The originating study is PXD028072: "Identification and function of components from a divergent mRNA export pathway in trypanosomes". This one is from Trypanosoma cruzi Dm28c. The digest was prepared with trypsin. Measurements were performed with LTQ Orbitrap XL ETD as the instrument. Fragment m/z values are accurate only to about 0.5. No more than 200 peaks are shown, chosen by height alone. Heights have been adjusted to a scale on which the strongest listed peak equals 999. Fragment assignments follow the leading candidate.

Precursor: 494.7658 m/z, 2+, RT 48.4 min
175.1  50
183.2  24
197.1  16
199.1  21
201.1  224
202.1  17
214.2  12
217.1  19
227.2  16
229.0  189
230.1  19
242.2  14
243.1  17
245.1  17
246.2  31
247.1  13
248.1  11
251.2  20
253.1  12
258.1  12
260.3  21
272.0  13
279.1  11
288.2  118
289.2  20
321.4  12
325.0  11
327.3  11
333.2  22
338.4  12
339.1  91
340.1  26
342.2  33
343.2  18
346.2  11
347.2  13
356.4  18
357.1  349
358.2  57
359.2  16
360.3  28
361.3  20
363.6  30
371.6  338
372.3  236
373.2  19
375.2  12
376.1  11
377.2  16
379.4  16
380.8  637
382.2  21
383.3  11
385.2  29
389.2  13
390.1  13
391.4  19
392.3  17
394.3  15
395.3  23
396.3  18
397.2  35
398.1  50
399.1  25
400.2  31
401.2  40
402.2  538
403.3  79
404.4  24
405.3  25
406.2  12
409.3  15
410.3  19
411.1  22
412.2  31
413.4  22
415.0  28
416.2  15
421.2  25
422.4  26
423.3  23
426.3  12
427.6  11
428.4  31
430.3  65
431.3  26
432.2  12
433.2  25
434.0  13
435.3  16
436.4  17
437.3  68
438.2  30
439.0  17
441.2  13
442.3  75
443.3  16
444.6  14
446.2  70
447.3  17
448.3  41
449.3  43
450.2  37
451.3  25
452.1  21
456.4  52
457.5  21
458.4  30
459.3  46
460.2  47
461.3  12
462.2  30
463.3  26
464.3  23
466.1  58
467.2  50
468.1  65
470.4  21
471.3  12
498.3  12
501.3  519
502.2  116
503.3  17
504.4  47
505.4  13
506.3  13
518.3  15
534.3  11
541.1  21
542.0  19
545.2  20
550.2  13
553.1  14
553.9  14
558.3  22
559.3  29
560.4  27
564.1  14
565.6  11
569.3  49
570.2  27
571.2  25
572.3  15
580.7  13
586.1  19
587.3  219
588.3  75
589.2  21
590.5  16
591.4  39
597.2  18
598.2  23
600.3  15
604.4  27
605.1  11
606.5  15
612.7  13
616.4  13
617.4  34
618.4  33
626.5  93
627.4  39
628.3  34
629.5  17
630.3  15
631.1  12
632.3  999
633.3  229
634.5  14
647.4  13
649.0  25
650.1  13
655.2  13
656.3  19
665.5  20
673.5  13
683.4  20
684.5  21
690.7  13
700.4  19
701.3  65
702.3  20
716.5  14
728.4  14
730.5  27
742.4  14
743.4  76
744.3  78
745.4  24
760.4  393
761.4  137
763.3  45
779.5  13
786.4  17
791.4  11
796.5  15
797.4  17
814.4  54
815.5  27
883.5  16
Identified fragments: 632.3 y5, 380.8 y6²⁺, 402.2 y3, 501.3 y4, 760.4 y6, 357.1 b3, 633.3 y5 isotope, 201.1 a2, 587.3 b5, 229.0 b2, 761.4 y6 isotope, 288.2 y2, 502.2 y4 isotope, 339.1 b3-H2O, 403.3 y3 isotope, 743.4 y6-NH3, 588.3 b5 isotope, 701.3 b6, 358.2 b3 isotope, 814.4 b7, 175.1 y1, 815.5 b7 isotope, 702.3 b6 isotope
Top candidate: DLQMVNIR 0.99
Chemical formula: C41H73N13O13S | Calculated monoisotopic mass: 987.5172 Da | Precursor mass error: -0.1 ppm | Intensity explained: 53% | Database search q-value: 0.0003 | Protein: Prohibitin (TCDM_03905, V5DJ73) | Residues: 81-88 | Measured neutral mass: 987.517 Da